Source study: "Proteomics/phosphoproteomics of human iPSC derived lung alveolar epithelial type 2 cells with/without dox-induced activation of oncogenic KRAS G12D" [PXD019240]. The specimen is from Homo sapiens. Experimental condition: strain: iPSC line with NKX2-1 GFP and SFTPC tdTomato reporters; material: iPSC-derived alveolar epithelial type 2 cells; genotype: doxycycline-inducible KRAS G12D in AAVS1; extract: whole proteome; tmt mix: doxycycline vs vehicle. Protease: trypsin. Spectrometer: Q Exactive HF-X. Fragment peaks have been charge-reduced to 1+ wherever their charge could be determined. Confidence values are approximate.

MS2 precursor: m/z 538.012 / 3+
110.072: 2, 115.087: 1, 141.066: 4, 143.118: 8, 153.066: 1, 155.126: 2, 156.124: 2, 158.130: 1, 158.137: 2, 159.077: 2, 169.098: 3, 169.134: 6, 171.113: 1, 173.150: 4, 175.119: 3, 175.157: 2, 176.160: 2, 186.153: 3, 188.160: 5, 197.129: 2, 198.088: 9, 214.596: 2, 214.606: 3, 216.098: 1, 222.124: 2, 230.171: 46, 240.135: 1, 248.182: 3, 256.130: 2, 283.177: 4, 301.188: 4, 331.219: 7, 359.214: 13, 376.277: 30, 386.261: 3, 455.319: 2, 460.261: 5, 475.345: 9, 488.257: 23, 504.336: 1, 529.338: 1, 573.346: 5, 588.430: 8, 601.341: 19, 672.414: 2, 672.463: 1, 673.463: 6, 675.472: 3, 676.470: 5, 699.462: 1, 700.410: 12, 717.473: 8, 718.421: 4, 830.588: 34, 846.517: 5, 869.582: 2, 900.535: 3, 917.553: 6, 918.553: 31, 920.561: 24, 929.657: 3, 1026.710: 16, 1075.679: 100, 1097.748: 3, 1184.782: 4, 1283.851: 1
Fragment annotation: {"b2-H2O+": 141.066, "b2+": 159.077, "b3-H2O+": 198.088, "b3+": 216.098, "cleaved tag": 230.171, "y1+": 376.277, "y3+": 830.588, "y4+": 929.657, "y5+": 1026.710, "y6+": 1097.748, "y7+": 1184.782, "y8+": 1283.851}
Candidate peptides:
1. GTGIVSAPVPK(+229.16)K(+229.16) | 99%
Formula: C68[13C]8H132N16[15N]2O19 | Monoisotopic mass: 1611.0125 Da | Backbone bonds with an ion: 9 of 11 | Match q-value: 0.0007 | Source protein: Small ribosomal subunit protein uS5 (RPS2, P15880) | Position in protein: 201-212 | Protein's organism: Homo sapiens